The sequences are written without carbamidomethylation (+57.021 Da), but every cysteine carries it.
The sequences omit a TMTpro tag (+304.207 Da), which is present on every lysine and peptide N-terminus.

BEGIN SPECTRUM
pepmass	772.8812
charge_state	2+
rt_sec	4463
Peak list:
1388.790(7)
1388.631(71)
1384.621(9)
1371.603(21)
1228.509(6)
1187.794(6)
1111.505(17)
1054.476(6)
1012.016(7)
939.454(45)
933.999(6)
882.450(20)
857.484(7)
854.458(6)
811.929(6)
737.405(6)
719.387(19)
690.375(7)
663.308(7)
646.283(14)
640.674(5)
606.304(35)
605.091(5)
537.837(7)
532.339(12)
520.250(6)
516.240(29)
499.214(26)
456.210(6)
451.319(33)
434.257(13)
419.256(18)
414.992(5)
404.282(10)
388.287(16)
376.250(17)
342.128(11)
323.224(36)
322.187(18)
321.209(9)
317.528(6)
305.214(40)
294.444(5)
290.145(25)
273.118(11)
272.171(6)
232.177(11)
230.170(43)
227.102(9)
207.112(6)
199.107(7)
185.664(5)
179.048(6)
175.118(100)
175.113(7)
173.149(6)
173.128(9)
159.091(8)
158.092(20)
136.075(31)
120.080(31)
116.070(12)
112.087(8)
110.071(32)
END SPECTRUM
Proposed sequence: EGDLYFPEDR
How sure: 0.99
Modified residues: only the fixed ones
Formula: C63[13C]7H102N14[15N]2O23
Calculated mass: 1543.7479 Da
Error: -0.1 ppm
Explained intensity: 50%
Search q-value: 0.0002
Protein match: TAF6-like RNA polymerase II p300/CBP-associated factor-associated factor 65 kDa subunit 6L (Taf6l, Q8R2K4)
Location: 96-105
Residues the ladder does not order: P7-E8
Ion assignments: 112.087 (immonium R-NH3) | 120.080 (immonium F) | 136.075 (immonium Y) | 158.092 (y1-NH3) | 175.118 (y1) | 199.107 (int PE-CO) | 227.102 (int PE) | 273.118 (y2-NH3) | 290.145 (y2) | 305.214 (tag ion) | 342.128 (int PED) | 434.257 (b1) | 499.214 (y4-NH3) | 516.240 (y4) | 606.304 (b3) | 646.283 (y5-NH3) | 663.308 (y5) | 719.387 (b4) | 854.458 (a5) | 882.450 (b5) | 939.454 (y7) | 1054.476 (y8) | 1111.505 (y9)

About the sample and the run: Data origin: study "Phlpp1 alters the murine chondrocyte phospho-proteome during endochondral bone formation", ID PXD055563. Species: Mus musculus. Proteolysis: trypsin. Instrument used: Orbitrap Fusion Lumos.